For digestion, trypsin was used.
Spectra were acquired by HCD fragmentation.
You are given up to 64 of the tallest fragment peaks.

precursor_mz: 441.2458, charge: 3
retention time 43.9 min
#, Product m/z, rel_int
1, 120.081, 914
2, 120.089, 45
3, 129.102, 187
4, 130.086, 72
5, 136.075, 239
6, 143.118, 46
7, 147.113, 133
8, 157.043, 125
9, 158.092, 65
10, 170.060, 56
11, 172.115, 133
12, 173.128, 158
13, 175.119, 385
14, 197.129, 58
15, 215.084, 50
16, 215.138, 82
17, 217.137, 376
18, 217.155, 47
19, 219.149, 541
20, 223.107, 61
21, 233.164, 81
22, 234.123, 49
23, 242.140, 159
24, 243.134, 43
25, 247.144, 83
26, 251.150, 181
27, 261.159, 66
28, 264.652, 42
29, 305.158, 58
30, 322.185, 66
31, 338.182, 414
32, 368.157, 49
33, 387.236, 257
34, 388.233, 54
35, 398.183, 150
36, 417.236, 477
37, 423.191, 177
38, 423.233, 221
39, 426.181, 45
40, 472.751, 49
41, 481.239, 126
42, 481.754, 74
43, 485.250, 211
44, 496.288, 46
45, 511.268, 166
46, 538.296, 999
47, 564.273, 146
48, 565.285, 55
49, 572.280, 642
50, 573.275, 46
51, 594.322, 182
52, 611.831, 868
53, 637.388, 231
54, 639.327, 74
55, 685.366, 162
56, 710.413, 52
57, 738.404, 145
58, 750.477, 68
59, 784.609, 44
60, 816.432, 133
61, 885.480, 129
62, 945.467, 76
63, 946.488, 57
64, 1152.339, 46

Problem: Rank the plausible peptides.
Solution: VFLQ[Deamidated]LRPEYR
Posterior probability: 0.99
Alternative assignments: none

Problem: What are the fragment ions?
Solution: 120.081 -> imm(F) | 136.075 -> imm(Y) | 158.092 -> y1-NH3 | 175.119 -> y1 | 215.138 -> internal-LQ[Deamidated]-CO | 219.149 -> a2 | 233.164 -> internal-FL-CO | 243.134 -> internal-LQ[Deamidated] | 247.144 -> b2 | 261.159 -> internal-FL | 338.182 -> y2 | 417.236 -> y6²⁺ | 472.751 -> y7-H2O²⁺ | 481.754 -> y7²⁺ | 496.288 -> internal-Q[Deamidated]LRP | 538.296 -> y8²⁺ | 564.273 -> y4 | 611.831 -> y9²⁺ | 816.432 -> y6-NH3 | 945.467 -> y7-NH3

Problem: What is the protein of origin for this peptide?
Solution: FAST kinase domain-containing protein 5, mitochondrial (FASTKD5, Q7L8L6), residues 117 to 126.

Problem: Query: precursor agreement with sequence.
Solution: Calculation gives m/z 441.2470, hence an error of -2.6 ppm.

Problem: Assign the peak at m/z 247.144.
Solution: For m/z 247.144, the assignment is b2: the first 2 residues (VF), charge 1+.